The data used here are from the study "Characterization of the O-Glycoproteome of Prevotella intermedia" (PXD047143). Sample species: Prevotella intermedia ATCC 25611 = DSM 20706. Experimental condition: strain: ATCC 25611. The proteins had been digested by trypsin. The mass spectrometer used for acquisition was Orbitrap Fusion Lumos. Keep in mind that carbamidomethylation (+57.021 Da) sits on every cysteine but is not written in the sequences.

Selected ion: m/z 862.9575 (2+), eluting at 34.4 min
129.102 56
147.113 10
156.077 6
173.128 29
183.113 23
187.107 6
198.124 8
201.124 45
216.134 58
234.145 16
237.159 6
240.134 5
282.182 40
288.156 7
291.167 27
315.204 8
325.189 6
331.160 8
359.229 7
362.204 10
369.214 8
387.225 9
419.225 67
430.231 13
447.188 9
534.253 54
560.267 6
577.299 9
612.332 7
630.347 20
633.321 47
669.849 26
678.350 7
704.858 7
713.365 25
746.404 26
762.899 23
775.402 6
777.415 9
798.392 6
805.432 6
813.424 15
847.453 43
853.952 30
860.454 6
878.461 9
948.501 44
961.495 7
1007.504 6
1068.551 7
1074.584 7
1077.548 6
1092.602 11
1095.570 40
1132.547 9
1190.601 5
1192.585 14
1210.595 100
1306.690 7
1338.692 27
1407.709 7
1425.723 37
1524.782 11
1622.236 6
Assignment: VTVSKDFTTIVDGAGSK (about even); alternatively VTVSKDFTTLVDGAGSK (about even)
Mass alone cannot separate the I and L versions.
Observed mass: 1723.900 Da
Explained peaks, taking the likeliest candidate:
- y1-H2O, 129.102
- y1, 147.113
- a2, 173.128
- b2-H2O, 183.113
- int. VS, 187.107
- b2, 201.124
- y2-H2O, 216.134
- y2, 234.145
- b3-H2O, 282.182
- int. TVS, 288.156
- y3, 291.167
- int. VSK, 315.204
- int. SKD, 331.160
- a4, 359.229
- y4, 362.204
- b4-H2O, 369.214
- b4, 387.225
- y5, 419.225
- int. VSKD, 430.231
- y6, 534.253
- b6-H2O, 612.332
- b6, 630.347
- y7, 633.321
- y13++, 669.849
- y14-NH3++, 704.858
- y14++, 713.365
- y8, 746.404
- y15++, 762.899
- b7, 777.415
- y16++, 813.424
- y9, 847.453
- parent-H2O++, 853.952
- b8-H2O, 860.454
- b8, 878.461
- y10, 948.501
- b9-H2O, 961.495
- b10-H2O, 1074.584
- b10, 1092.602
- y11, 1095.570
- y12-H2O, 1192.585
- y12, 1210.595
- b12, 1306.690
- y13, 1338.692
- y14-H2O, 1407.709
- y14, 1425.723
- y15, 1524.782